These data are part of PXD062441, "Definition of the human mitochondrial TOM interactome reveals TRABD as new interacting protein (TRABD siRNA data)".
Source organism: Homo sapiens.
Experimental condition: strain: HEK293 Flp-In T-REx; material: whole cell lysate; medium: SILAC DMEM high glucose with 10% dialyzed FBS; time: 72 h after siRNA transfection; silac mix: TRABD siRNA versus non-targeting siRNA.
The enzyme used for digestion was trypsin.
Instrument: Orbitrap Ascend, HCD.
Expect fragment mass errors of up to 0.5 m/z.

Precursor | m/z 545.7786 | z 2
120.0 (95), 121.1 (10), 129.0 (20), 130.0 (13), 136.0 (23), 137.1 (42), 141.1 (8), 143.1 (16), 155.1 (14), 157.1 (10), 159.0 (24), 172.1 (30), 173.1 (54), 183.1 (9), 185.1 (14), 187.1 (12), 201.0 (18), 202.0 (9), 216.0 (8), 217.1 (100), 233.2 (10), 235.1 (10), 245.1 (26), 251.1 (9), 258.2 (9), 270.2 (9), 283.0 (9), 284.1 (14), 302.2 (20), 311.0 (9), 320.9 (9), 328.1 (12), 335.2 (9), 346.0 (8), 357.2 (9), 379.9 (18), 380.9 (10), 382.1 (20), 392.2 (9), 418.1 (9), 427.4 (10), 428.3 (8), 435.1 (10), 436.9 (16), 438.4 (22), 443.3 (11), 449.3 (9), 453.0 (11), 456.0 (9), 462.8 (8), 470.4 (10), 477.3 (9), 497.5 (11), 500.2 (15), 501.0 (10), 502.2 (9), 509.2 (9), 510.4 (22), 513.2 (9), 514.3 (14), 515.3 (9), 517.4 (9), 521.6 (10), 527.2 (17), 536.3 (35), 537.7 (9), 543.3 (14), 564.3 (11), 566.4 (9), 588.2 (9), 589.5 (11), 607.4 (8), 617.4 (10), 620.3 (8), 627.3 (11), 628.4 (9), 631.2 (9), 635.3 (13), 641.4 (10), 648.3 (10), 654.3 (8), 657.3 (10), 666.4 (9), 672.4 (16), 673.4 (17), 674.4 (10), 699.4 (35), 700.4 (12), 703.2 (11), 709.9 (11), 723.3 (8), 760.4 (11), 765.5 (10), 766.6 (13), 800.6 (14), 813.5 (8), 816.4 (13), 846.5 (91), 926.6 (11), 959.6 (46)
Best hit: MLFYSFFK(+8)
Confidence in the match: 99%
Formula: C50[13C]6H75N7[15N]2O11S | Theoretical neutral mass: 1089.5449 Da | Explained intensity: 35% | Bonds covered: 7 of 7 | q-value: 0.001 | Protein: U6 snRNA-associated Sm-like protein LSm2 (LSM2, Q9Y333) | Organism: Homo sapiens
Annotated peaks:
155.1	y1 +K(+8)
302.2	y2 +F
449.3	y3 +F
536.3	y4 +S
699.4	y5 +Y
846.5	y6 +F
959.6	y7 +L
245.1	b2 +ML
392.2	b3 +F
137.1	y1-H2O
217.1	a2
120.0	immonium F
136.0	immonium Y
700.4	y5 isotope